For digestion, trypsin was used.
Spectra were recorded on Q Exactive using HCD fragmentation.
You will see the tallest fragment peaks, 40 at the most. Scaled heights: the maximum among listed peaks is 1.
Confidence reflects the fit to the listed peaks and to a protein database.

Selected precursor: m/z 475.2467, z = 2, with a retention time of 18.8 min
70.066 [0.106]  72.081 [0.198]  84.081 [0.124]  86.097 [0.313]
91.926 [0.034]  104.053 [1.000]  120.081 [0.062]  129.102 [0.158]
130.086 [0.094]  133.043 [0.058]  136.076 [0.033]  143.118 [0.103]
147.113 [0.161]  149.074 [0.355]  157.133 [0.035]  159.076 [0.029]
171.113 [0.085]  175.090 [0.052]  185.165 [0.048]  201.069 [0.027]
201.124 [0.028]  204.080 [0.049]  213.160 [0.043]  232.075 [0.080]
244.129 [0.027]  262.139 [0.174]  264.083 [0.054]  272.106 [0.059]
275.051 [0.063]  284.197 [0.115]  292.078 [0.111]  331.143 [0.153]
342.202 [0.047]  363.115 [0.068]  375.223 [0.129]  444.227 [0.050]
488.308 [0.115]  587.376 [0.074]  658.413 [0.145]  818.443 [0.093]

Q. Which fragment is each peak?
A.
  147.11 y1
  262.14 y2
  375.22 y3
  488.31 y4
  587.38 y5
  658.41 y6
  818.44 y7
  292.08 b2
  363.12 b3
  129.10 y1-H2O
  130.09 y1-NH3
  244.13 y2-H2O
  264.08 a2
  143.12 internal AV-CO
  171.11 internal AV
  185.17 internal VL-CO
  204.08 internal C(cam)A-CO
  213.16 internal VL
  232.08 internal C(cam)A
  284.20 internal AVL
  331.14 internal C(cam)AV
  342.20 internal LLD
  444.23 internal C(cam)AVL
  72.08 imm. V
  84.08 imm. K-NH3
  86.10 imm. L/I
  104.05 imm. M
  133.04 imm. C(cam)

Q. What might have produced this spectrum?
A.
* MC(cam)AVLLDK [high]

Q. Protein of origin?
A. Ribosomal protein L11 methyltransferase (prmA, A3DF23, Acetivibrio thermocellus), residues 163 to 170.

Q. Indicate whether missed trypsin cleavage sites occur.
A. There are none.

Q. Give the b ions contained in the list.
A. b2 and b3.